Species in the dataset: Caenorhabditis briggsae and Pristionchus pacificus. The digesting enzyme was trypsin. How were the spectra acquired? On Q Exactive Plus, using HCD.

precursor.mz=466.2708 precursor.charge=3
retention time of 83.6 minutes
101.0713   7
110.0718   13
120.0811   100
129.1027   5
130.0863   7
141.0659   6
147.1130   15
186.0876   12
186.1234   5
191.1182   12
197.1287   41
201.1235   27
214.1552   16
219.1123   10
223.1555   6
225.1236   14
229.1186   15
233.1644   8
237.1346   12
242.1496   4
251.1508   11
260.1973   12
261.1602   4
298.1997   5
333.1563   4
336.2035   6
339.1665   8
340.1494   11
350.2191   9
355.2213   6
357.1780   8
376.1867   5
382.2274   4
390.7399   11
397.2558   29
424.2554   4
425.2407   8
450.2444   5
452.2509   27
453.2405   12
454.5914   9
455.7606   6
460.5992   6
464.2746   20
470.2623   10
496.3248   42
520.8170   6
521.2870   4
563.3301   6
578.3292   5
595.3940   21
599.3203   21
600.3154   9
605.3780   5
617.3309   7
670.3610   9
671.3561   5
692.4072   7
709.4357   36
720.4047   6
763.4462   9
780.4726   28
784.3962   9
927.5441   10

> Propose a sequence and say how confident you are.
{"QLDLFANVVHIK": "99%"}

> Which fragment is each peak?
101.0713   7 a1
110.0718   13 Imm-H
120.0811   100 Imm-F
129.1027   5 y1-H2O
130.0863   7 y1-NH3
141.0659   6 n/a
147.1130   15 y1
186.0876   12 int AN
186.1234   5 n/a
191.1182   12 int FA-CO
197.1287   41 n/a
201.1235   27 int LD-CO
214.1552   16 a2
219.1123   10 int FA
223.1555   6 int HI-CO
225.1236   14 b2-NH3
229.1186   15 int LD
233.1644   8 int LF-CO
237.1346   12 int VH
242.1496   4 b2
251.1508   11 int HI
260.1973   12 y2
261.1602   4 int LF
298.1997   5 y5^2+
333.1563   4 int FAN
336.2035   6 int VVH
339.1665   8 b3-H2O
340.1494   11 b3-NH3
350.2191   9 int VHI
355.2213   6 y6^2+
357.1780   8 b3
376.1867   5 int DLF
382.2274   4 y7-NH3^2+
390.7399   11 y7^2+
397.2558   29 y3
424.2554   4 n/a
425.2407   8 n/a
450.2444   5 int NVVH
452.2509   27 b4-H2O
453.2405   12 n/a
454.5914   9 n/a
455.7606   6 y8-NH3^2+
460.5992   6 precursor-NH3^3+
464.2746   20 y8^2+
470.2623   10 b4
496.3248   42 y4
520.8170   6 y9^2+
521.2870   4 n/a
563.3301   6 n/a
578.3292   5 y10^2+
595.3940   21 y5
599.3203   21 b5-H2O
600.3154   9 n/a
605.3780   5 n/a
617.3309   7 b5
670.3610   9 b6-H2O
671.3561   5 n/a
692.4072   7 y6-NH3
709.4357   36 y6
720.4047   6 n/a
763.4462   9 y7-NH3
780.4726   28 y7
784.3962   9 b7-H2O
927.5441   10 y8